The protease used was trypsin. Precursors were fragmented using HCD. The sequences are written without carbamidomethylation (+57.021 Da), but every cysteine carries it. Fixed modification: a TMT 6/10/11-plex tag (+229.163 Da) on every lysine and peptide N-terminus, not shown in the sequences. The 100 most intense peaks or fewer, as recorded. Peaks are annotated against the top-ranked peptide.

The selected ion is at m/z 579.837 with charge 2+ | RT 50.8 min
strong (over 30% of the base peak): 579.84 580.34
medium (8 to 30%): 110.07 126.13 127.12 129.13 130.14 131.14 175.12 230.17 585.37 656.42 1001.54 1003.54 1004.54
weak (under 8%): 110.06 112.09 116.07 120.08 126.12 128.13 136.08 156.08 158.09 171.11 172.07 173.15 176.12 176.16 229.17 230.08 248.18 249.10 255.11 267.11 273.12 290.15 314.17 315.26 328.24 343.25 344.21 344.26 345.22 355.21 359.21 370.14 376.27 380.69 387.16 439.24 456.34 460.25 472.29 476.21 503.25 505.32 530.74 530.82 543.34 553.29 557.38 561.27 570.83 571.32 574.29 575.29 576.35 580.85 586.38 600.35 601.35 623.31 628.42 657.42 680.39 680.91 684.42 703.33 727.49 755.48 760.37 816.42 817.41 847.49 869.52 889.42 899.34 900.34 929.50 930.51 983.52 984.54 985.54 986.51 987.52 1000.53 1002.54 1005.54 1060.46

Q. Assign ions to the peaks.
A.
* 175.12 = y1 +R
* 290.15 = y2 +D
* 503.25 = y4 +VN
* 574.29 = y5 +A
* 703.33 = y6 +E
* 816.42 = y7 +L
* 343.25 = b1 +L
* 456.34 = b2 +L
* 585.37 = b3 +E
* 656.42 = b4 +A
* 755.48 = b5 +V
* 869.52 = b6 +N
* 984.54 = b7 +D
* 158.09 = y1-17
* 273.12 = y2-17
* 387.16 = y3-17
* 315.26 = a1
* 557.38 = a3
* 727.49 = a5
* 570.83 = prec-18^2
* 571.32 = prec-17^2
* 579.84 = prec^2
* 171.11 = internal AV
* 230.08 = internal ND
* 314.17 = internal LEA
* 112.09 = R-17 immonium
* 230.17 = intact tag
* 126.12 = tag reporter
* 126.13 = tag reporter
* 127.12 = tag reporter
* 128.13 = tag reporter
* 129.13 = tag reporter
* 130.14 = tag reporter
* 131.14 = tag reporter
* 176.12 = y1 iso1
* 344.26 = b1 iso1
* 580.34 = prec^2 iso1
* 586.38 = b3 iso1
* 657.42 = b4 iso1
* 985.54 = b7 iso1

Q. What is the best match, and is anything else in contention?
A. {"LLEAVNDR": "99%"}